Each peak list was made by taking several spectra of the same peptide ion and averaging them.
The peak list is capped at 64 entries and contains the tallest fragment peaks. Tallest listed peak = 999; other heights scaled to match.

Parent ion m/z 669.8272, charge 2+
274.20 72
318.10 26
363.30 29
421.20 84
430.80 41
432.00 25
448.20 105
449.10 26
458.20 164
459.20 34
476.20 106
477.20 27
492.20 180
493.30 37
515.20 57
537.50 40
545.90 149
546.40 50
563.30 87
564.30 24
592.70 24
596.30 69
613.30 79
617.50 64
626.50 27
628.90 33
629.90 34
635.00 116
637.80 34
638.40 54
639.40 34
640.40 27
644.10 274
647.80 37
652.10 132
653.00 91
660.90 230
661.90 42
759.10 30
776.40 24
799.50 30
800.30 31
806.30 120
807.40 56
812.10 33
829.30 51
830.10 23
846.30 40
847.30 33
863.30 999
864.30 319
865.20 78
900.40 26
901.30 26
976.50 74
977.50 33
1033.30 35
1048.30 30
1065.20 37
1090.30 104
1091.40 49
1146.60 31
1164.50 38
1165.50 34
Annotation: [(274.20, "y2"), (421.20, "y3"), (492.20, "y4"), (563.30, "y5"), (806.30, "y7"), (863.30, "y8"), (976.50, "y9"), (1090.30, "y11"), (545.90, "y11++"), (596.30, "y12++"), (476.20, "b5"), (776.40, "b8"), (847.30, "b9"), (1164.50, "b12"), (846.30, "y8-NH3"), (458.20, "b5-H2O"), (515.20, "b6-H2O"), (829.30, "b9-H2O"), (900.40, "b10-H2O"), (901.30, "b10-NH3"), (1048.30, "b11-NH3"), (448.20, "a5"), (660.90, "precursor-H2O++"), (477.20, "b5 13C"), (493.30, "y4 13C"), (564.30, "y5 13C"), (807.40, "y7 13C"), (864.30, "y8 13C"), (977.50, "y9 13C"), (1091.40, "y11 13C"), (1165.50, "b12 13C")]
Best candidate: FTGGIGENAAM(+15.99)VR
Est. probability: 0.99
Elemental formula: C56H91N17O19S | Calculated mass: 1337.6398 Da | Backbone bonds with an ion: 10 of 12 | From protein: Acetate kinase (ackA, P0A6A3)

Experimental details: Sample: Escherichia coli. Dissociation method: CID. The fragment scans are low resolution (about ±0.5 m/z).